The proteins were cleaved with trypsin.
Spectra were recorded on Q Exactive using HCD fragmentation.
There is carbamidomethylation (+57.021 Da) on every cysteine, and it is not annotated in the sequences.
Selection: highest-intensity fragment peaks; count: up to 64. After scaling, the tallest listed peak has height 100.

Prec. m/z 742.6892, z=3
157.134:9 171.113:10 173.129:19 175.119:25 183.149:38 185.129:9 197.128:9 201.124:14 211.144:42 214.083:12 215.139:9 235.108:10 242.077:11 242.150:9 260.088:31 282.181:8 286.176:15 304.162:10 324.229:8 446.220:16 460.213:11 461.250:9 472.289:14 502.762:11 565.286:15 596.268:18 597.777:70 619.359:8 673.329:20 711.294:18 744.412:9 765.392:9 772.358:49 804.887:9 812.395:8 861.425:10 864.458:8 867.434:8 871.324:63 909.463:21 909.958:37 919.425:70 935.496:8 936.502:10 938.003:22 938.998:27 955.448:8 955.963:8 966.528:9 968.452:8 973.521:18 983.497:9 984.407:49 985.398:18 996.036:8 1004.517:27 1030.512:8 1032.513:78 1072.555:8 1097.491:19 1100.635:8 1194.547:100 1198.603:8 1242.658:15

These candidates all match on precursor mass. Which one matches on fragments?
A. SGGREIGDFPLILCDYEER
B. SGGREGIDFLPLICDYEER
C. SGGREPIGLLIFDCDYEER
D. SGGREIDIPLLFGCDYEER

SGGREGIDFLPLICDYEER, option B.

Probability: 99%
Fragment annotation: 171.11 -> internal GI | 175.12 -> y1 | 183.15 -> internal LP-CO | 211.14 -> internal LP | 235.11 -> b5-H2O++ | 304.16 -> y2 | 324.23 -> internal LPL | 460.21 -> b9++ | 565.29 -> b11++ | 596.27 -> y4 | 597.78 -> y9++ | 711.29 -> y5 | 772.36 -> b8 | 871.32 -> y6 | 919.43 -> b9 | 984.41 -> y7 | 1004.52 -> a10 | 1032.51 -> b10 | 1097.49 -> y8 | 1194.55 -> y9 | 1242.66 -> b12